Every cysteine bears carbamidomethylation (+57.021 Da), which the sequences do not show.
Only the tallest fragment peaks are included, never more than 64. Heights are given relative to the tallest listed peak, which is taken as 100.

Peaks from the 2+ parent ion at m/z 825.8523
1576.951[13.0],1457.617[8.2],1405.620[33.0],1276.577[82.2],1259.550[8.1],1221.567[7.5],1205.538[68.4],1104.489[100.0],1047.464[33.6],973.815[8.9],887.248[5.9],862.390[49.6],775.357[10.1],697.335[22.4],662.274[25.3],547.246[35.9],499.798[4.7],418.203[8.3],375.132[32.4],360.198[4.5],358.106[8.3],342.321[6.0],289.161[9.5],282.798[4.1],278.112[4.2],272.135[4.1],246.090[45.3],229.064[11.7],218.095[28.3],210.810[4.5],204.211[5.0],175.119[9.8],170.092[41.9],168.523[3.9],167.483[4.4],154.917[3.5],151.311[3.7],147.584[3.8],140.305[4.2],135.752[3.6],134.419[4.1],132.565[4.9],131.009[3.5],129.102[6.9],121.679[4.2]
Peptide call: NMEATGGQSIDEENR - confident, 99%
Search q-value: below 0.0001; Protein: LIM zinc-binding domain-containing protein (A0A3Q0KKZ5); Location: 175-189; Species: Schistosoma mansoni; Measured neutral mass: 1649.690 Da
Labelled peaks: 175.119 y1, 289.161 y2, 418.203 y3, 547.246 y4, 662.274 y5, 775.357 y6, 862.390 y7, 1047.464 y9, 1104.489 y10, 1205.538 y11, 1276.577 y12, 1405.620 y13, 246.090 b2, 375.132 b3, 272.135 y2-NH3, 1259.550 y12-NH3, 229.064 b2-NH3, 358.106 b3-NH3, 218.095 a2

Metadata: The biological material was derived from Schistosoma mansoni. Recorded for this sample: material: esophageal fragment of adult worm; time: adult, 45 days after mouse infection. Enzymatic digestion was performed using trypsin. Run on Q Exactive HF.